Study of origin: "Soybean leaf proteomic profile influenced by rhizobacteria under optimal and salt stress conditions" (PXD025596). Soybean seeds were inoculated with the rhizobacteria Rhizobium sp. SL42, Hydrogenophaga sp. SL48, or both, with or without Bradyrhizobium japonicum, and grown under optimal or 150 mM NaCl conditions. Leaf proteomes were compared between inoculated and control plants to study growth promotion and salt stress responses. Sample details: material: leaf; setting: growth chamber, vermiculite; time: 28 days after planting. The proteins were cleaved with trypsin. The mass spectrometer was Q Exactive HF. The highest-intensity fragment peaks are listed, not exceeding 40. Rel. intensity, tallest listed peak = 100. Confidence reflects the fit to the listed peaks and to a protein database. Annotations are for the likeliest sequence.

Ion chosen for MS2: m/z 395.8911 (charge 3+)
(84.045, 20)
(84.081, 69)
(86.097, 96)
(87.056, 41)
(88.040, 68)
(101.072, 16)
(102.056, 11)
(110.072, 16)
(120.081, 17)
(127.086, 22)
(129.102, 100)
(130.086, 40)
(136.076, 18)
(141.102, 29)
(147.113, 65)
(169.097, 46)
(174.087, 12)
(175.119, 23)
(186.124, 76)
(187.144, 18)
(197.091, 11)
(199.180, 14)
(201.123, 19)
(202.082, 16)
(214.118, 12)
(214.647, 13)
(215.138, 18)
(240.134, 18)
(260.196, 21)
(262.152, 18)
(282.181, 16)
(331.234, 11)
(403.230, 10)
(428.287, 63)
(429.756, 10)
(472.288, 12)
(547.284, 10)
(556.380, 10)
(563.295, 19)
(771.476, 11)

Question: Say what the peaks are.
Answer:
y1 +K: 147.11
y2 +L: 260.20
y3 +A: 331.23
y4 +P: 428.29
y4²⁺: 214.65
y5 +K: 556.38
y7 +SQ: 771.48
y8²⁺ +S: 429.76
b2 +NV: 214.12
y1-H2O: 129.10
y1-NH3: 130.09
b2-NH3: 197.09
a1: 87.06
a2: 186.12
int(PA-CO): 141.10
int(PA): 169.10
int(NS-CO): 174.09
int(NS): 202.08
int(PAL): 282.18
immonium Q-NH3: 84.05
immonium K-NH3: 84.08
immonium L/I: 86.10
immonium Q: 101.07

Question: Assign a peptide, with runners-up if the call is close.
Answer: NVNSSQKPALK, probability 99%

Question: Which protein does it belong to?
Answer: UDP-glucose 4,6-dehydratase (LOC100789909, I1M2V7), residues 375 to 385 (shared; other genes: 1).

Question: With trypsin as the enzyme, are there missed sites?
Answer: There are none.

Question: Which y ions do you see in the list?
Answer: y1, y2, y3, y4, y5, y7 and y8.